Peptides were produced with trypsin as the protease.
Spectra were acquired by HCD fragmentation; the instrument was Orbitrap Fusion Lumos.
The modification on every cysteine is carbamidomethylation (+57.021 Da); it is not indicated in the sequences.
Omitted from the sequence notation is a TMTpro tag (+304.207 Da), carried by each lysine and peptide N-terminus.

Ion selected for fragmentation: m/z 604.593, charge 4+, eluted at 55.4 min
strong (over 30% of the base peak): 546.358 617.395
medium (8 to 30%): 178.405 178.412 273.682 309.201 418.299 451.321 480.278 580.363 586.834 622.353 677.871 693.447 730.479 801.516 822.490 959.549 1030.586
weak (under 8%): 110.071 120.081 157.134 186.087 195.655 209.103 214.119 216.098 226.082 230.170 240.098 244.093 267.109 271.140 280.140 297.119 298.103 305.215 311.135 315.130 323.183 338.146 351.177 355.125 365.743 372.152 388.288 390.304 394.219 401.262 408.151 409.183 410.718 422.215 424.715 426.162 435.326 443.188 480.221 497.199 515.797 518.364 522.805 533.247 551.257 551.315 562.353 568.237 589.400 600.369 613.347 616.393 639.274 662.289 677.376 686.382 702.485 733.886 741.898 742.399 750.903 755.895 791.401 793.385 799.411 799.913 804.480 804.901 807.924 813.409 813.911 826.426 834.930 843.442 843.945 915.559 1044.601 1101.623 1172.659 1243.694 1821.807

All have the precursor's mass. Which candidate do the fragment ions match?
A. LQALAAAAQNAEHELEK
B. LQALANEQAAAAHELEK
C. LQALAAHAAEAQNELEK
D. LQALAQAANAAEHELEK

Chosen: B (LQALANEQAAAAHELEK). Number of matched b and y ions: 13 for A, 25 for B, 11 for C and 13 for D.

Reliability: 99%
Fragment assignments: b3 617.395; b2 546.358; b4 730.479; y3 693.447; b1 418.299; y4 822.490; y1 451.321; y2 580.363; y5 959.549; y9^2+ 622.353; y5^2+ 480.278; b5 801.516; y8^2+ 586.834; y10-17^2+ 677.871; y6 1030.586; imm. H 110.071; y7^2+ 551.315; y12^2+ 807.924; y13^2+ isotope 843.945; a3 589.400; internal NE 244.093; tag ion 305.215; y7 1101.623; y6^2+ 515.797; y10^2+ 686.382; y10-18^2+ 677.376; internal NE-18 226.082; internal ANE 315.130; y13-17^2+ 834.930; internal AN 186.087; y11-18^2+ isotope 742.399; y11^2+ 750.903; y11-18^2+ 741.898; y13^2+ 843.442; internal HE 267.109; a1 390.304; a4 702.485; b6 915.559; b8 1172.659; internal NEQ 372.152; internal AAHE 409.183; y12-17^2+ isotope 799.913; internal AH 209.103; y4-18 804.480; internal NE-28 216.098; internal AHE 338.146; y9-18^2+ 613.347; internal AAAH 351.177; internal AAA 214.119; y2-18 562.353; internal AAH 280.140; b7 1044.601; y12-17^2+ 799.411; b3-17 600.369; internal ANEQ 443.188; a2 518.364; internal ANE-18 297.119; b9 1243.694; internal QAA 271.140